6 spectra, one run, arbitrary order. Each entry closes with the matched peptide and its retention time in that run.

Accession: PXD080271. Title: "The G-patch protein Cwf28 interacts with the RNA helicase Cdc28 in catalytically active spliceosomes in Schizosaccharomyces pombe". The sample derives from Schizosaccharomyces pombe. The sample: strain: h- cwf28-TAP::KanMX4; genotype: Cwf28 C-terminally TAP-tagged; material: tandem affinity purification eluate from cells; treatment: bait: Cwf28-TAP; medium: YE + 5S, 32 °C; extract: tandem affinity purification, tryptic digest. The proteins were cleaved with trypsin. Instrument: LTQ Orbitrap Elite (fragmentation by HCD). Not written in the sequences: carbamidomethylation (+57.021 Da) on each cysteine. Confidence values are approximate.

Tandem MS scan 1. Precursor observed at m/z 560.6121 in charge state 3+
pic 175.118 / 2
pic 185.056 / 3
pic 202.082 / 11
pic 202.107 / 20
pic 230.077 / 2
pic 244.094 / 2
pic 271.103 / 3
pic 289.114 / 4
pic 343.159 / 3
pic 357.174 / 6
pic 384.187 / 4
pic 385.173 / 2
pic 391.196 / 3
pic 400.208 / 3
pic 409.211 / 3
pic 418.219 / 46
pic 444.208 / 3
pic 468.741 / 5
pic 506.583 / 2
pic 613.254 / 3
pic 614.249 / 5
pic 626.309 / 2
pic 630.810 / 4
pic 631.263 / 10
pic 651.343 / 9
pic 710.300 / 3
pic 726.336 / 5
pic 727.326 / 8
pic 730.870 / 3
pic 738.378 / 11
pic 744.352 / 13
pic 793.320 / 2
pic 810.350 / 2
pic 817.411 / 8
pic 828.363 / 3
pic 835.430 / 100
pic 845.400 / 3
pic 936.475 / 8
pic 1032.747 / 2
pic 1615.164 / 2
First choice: SNSIDNLTPSSELFR (confidence 99%)
Assignments: [(175.118, "y(1)+"), (185.056, "b(2)-NH3+"), (202.082, "b(2)+"), (230.077, "int. DN"), (271.103, "b(3)-H2O+"), (289.114, "b(3)+"), (343.159, "int. IDN"), (384.187, "b(4)-H2O+"), (385.173, "b(4)-NH3+"), (409.211, "y(7)-H2O++"), (418.219, "y(7)++"), (444.208, "int. DNLT"), (468.741, "y(8)++"), (613.254, "b(6)-H2O+"), (630.810, "y(11)-H2O++"), (631.263, "b(6)+"), (651.343, "y(5)+"), (726.336, "b(7)-H2O+"), (727.326, "b(7)-NH3+"), (730.870, "y(13)-H2O++"), (738.378, "y(6)+"), (744.352, "b(7)+"), (817.411, "y(7)-H2O+"), (835.430, "y(7)+"), (845.400, "b(8)+"), (936.475, "y(8)+")]
Elution time: 58.1 minutes

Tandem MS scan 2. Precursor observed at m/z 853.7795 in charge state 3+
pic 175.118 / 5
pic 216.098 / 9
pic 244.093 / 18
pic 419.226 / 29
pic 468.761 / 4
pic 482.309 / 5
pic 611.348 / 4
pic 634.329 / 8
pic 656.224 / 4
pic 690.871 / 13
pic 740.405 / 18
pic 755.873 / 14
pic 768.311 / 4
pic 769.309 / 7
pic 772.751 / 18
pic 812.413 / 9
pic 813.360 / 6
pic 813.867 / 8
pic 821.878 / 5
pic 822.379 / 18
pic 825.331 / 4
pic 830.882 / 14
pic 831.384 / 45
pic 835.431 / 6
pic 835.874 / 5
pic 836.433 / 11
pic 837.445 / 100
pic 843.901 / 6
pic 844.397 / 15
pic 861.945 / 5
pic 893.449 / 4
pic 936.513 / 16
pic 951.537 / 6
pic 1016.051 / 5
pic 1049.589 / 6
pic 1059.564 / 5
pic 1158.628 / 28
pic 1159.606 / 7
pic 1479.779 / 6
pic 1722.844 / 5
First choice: NEPTSEASKPLLNELVPEEPLPR (confidence 99%)
Assignments: [(175.118, "y(1)+"), (216.098, "a(2)+"), (244.093, "b(2)+"), (419.226, "y(7)++"), (468.761, "y(8)++"), (482.309, "y(4)+"), (611.348, "y(5)+"), (634.329, "b(12)++"), (740.405, "y(20)+++"), (755.873, "b(14)++"), (772.751, "y(21)+++"), (812.413, "b(15)++"), (837.445, "y(7)+"), (861.945, "b(16)++"), (936.513, "y(8)+"), (951.537, "y(17)++"), (1016.051, "y(18)++"), (1049.589, "y(9)+"), (1059.564, "y(19)++"), (1158.628, "y(21)++")]
Elution time: 58.0 minutes

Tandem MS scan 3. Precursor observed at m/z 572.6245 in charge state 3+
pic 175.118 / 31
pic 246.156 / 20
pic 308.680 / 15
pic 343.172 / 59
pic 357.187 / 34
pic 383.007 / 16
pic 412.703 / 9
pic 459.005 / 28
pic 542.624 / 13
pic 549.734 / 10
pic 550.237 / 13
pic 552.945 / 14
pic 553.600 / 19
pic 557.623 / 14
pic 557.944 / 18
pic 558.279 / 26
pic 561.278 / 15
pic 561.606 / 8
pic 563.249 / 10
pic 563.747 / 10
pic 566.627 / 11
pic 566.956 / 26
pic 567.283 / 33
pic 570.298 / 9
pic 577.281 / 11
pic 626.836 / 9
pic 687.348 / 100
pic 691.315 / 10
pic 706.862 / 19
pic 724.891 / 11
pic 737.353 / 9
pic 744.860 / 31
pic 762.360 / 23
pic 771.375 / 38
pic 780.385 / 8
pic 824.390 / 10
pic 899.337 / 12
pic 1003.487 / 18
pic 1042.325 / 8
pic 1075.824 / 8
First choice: ARDVRDQLANLCER (confidence 99%)
Assignments: [(175.118, "y(1)+"), (343.172, "b(3)+"), (357.187, "b(6)++"), (412.703, "b(7)-NH3++"), (566.627, "p-H2O+++"), (566.956, "p-NH3+++"), (570.298, "b(10)++"), (577.281, "y(4)+"), (626.836, "b(11)++"), (687.348, "y(11)++"), (691.315, "y(5)+"), (706.862, "b(12)++"), (744.860, "y(12)++"), (762.360, "y(6)+"), (771.375, "b(13)++"), (824.390, "b(7)-NH3+"), (1003.487, "y(8)+")]
Elution time: 42.4 minutes

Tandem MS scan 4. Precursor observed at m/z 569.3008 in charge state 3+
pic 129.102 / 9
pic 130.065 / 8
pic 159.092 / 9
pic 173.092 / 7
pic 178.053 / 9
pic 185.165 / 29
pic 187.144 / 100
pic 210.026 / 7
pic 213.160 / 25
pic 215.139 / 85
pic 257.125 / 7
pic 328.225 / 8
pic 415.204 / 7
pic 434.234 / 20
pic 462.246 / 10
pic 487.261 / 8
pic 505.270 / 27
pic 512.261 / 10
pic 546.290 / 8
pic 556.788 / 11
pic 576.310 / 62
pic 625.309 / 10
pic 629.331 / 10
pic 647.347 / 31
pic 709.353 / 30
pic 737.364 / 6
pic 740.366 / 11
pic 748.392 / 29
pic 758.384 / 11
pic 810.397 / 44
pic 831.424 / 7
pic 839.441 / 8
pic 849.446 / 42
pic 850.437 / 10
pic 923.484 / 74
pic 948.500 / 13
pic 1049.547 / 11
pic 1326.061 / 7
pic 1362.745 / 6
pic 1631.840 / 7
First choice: TLAGGAWTVTTAAATSAR (confidence 99%)
Assignments: [(159.092, "Imm-W"), (173.092, "int. TA"), (187.144, "a(2)+"), (215.139, "b(2)+"), (257.125, "int. AGGA"), (434.234, "y(4)+"), (487.261, "y(5)-H2O+"), (505.270, "y(5)+"), (576.310, "y(6)+"), (629.331, "y(7)-H2O+"), (647.347, "y(7)+"), (737.364, "y(16)-H2O++"), (740.366, "b(8)-H2O+"), (748.392, "y(8)+"), (758.384, "b(8)+"), (831.424, "y(9)-H2O+"), (839.441, "b(9)-H2O+"), (849.446, "y(9)+"), (948.500, "y(10)+"), (1049.547, "y(11)+")]
Elution time: 54.0 minutes

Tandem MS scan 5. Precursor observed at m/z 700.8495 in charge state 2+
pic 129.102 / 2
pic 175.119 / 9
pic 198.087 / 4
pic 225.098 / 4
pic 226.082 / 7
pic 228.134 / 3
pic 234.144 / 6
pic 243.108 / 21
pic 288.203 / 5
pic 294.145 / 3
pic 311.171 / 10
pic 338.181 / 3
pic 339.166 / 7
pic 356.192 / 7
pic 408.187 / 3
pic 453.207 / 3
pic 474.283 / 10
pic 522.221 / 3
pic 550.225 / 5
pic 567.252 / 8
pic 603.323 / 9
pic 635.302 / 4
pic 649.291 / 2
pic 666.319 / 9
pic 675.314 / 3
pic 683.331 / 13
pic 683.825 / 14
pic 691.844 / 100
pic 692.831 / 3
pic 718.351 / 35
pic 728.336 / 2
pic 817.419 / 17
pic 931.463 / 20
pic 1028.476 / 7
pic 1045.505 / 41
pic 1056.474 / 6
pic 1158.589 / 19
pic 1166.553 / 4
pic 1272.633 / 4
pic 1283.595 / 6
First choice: QNINNVDEWLR (confidence 99%)
Assignments: [(175.119, "y(1)+"), (225.098, "b(2)-H2O+"), (226.082, "b(2)-NH3+"), (228.134, "int. NI"), (243.108, "b(2)+"), (288.203, "y(2)+"), (338.181, "b(3)-H2O+"), (339.166, "b(3)-NH3+"), (356.192, "b(3)+"), (453.207, "b(4)-NH3+"), (474.283, "y(3)+"), (567.252, "b(5)-NH3+"), (603.323, "y(4)+"), (666.319, "b(6)-NH3+"), (691.844, "p-H2O++"), (718.351, "y(5)+"), (817.419, "y(6)+"), (931.463, "y(7)+"), (1028.476, "y(8)-NH3+"), (1045.505, "y(8)+"), (1158.589, "y(9)+"), (1272.633, "y(10)+")]
Elution time: 55.8 minutes

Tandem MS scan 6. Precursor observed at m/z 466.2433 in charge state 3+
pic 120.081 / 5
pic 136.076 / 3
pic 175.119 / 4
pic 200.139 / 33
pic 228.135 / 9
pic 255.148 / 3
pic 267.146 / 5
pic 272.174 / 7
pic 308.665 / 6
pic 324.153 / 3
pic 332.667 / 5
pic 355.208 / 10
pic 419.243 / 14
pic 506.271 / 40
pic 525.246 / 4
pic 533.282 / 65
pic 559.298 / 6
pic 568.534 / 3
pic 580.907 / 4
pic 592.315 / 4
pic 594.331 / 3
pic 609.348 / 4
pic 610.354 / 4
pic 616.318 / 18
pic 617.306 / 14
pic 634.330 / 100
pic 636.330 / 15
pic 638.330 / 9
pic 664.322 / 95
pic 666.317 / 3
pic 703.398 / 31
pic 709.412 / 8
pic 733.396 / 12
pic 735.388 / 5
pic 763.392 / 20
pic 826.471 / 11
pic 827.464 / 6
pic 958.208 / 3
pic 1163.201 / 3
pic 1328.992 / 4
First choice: RVYNMVQSFPR (confidence 99%)
Assignments: [(120.081, "b(2)-NH3++"), (136.076, "Imm-Y"), (175.119, "y(1)+"), (200.139, "int. VQ-CO"), (228.135, "int. VQ"), (255.148, "y(2)-NH3+"), (267.146, "b(4)++"), (272.174, "y(2)+"), (308.665, "y(5)-H2O++"), (324.153, "b(5)-NH3++"), (332.667, "b(5)++"), (419.243, "b(3)+"), (506.271, "y(4)+"), (533.282, "b(4)+"), (616.318, "y(5)-H2O+"), (617.306, "y(5)-NH3+"), (634.330, "y(5)+"), (636.330, "a(5)+"), (664.322, "b(5)+"), (733.396, "y(6)+"), (763.392, "b(6)+")]
Elution time: 45.2 minutes